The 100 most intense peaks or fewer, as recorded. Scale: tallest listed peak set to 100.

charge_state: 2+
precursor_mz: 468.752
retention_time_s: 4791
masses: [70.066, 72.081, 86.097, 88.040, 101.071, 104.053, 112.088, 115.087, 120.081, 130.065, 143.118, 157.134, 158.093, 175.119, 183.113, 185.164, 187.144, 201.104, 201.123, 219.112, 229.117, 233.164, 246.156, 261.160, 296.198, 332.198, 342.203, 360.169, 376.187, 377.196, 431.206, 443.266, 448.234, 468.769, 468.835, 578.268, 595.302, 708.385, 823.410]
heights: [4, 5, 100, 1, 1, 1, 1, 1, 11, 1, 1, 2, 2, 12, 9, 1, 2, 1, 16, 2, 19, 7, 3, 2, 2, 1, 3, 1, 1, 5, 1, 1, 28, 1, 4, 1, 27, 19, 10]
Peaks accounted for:
y1 +R: 175.119
y2 +A: 246.156
y3 +M: 377.196
y4 +A: 448.234
y5 +F: 595.302
y6 +L: 708.385
y7 +D: 823.410
b2 +LD: 229.117
b3 +L: 342.203
y1-NH3: 158.093
y3-NH3: 360.169
y4-NH3: 431.206
y5-NH3: 578.268
a2: 201.123
internal-FA: 219.112
internal-LF-CO: 233.164
internal-LF: 261.160
internal-LFA: 332.198
internal-DLF: 376.187
immonium L/I: 86.097
immonium D: 88.040
immonium M: 104.053
immonium R-NH3: 112.088
immonium F: 120.081
Best candidate: LDLFAMAR 99%
Formula: C42H69N11O11S
Backbone bonds with an ion: 7 of 7
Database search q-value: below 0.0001
Order taken from the database: none

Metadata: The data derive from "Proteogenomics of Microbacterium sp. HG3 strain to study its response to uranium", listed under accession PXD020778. Sample: Microbacterium sp. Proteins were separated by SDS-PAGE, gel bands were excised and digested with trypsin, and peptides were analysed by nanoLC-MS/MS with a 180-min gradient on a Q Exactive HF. The sample: strain: HG3. Proteolysis: trypsin. Data acquired on Q Exactive HF.